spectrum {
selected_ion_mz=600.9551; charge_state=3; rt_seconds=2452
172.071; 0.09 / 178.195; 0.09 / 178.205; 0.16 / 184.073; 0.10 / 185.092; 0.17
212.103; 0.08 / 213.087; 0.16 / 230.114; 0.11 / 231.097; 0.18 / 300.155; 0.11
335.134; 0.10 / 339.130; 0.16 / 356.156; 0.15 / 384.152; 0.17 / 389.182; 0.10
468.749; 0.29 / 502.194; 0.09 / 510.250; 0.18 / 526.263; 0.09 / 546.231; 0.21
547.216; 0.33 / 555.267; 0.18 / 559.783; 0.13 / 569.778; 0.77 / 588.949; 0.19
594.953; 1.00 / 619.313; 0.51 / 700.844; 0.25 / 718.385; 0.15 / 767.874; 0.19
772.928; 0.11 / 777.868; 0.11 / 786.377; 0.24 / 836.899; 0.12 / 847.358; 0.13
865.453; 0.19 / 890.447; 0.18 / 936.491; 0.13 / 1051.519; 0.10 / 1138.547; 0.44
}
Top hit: QTGNYVSDAFNRAKET
Match confidence: 99%
Molecular formula: C76H117N23O28 | Precursor error: -0.2 ppm | Share of listed intensity explained: 75% | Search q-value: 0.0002 | Residues the ladder does not order: G3-N4, N11-T16
Assignments:
ion	m/z
y6+	718.385
y7+	865.453
y8+	936.491
y8++	468.749
y9+	1051.519
y9++	526.263
y10+	1138.547
y10++	569.778
y11++	619.313
y12++	700.844
y14++	786.377
y15++	836.899
b2+	230.114
y2-H2O+	231.097
y14-NH3++	777.868
b2-H2O+	212.103
b2-NH3+	213.087
b4-NH3+	384.152
b5-H2O+	546.231
b5-NH3+	547.216
b8-H2O+	847.358
b14-H2O++	767.874
parent-H2O+++	594.953
internal GN	172.071
internal GNY	335.134

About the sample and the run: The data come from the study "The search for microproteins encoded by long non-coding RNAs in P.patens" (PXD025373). The biological material was derived from Physcomitrium patens. The sample: material: gametophore; extract: endogenous peptides. These peptides were analyzed without prior protease digestion. The measurements used Q Exactive HF as the mass spectrometer and HCD for fragmentation.